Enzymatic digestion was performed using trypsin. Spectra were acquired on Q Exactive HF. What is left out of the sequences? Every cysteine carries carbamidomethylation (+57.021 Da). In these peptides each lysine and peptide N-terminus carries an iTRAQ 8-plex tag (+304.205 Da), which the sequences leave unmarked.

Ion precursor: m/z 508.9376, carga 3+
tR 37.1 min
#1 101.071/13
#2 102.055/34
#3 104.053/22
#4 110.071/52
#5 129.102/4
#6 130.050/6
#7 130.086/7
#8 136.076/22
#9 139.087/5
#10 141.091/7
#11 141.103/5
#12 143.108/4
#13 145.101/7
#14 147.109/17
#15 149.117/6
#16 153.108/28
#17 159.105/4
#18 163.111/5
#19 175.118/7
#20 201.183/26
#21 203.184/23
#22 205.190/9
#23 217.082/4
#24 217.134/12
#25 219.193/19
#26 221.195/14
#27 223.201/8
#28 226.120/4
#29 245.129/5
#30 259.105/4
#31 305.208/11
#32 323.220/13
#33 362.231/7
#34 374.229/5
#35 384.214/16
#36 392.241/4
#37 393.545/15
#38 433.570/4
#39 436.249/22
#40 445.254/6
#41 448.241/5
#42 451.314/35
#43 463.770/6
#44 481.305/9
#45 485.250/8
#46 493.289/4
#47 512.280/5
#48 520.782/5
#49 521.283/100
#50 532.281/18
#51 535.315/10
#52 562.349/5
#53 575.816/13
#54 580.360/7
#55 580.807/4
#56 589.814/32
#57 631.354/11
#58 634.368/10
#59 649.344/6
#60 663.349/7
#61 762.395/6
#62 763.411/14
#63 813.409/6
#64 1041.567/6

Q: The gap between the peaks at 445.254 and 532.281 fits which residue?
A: Between the peaks lies a gap of 87.027, matching serine (S), for which the residue mass is 87.032.

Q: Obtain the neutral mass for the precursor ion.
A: The calculation (m/z − 1.00728) × 3 returns 1523.791 Da.

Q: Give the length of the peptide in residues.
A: Residues: 11.

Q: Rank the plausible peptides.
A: SELEMVSGNVR
Confidence: near certain, 99%

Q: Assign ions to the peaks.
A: {"b2": 521.28, "Imm-E": 102.06, "Imm-M": 104.05, "y5": 532.28, "b4": 763.41, "y6": 631.35, "b3": 634.37, "y1": 175.12, "y4": 445.25, "y7": 762.40, "a2": 493.29, "b1": 392.24, "int. SGN": 259.11}